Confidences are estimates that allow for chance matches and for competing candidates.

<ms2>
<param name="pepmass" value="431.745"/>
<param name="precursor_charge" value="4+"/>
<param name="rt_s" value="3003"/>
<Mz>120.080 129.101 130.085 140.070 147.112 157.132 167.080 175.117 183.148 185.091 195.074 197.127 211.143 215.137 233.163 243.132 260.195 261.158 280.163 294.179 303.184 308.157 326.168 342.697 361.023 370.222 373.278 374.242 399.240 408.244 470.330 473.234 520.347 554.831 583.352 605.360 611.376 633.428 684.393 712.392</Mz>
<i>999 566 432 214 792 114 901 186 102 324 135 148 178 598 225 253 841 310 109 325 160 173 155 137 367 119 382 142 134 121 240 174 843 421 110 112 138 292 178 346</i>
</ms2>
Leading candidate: EMIELPLRHPTLFK
Confidence: probable
Elemental formula: C80H130N20O20S
Calculated mass: 1722.9491 Da
Matched intensity: 33%
Bond coverage: 5 of 13
Protein: Cell division cycle protein 48 (hCdc48, B5Y3R0)
Species: Phaeodactylum tricornutum
Observed mass: 1722.951 Da
Fragment ions:
imm. F: 120.080
y1: 147.112
y1-H2O: 129.101
y1-NH3: 130.085
y9(2+): 554.831
y2: 294.179
y5(2+): 303.184
y10(2+): 611.376
y9(3+): 370.222
y5: 605.360

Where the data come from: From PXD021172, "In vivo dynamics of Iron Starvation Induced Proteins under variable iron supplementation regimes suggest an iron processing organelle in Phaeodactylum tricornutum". Sample species: Phaeodactylum tricornutum. Sample details: material: cells. Proteins were subjected to digestion with trypsin. Note that the instrument was Q Exactive Plus.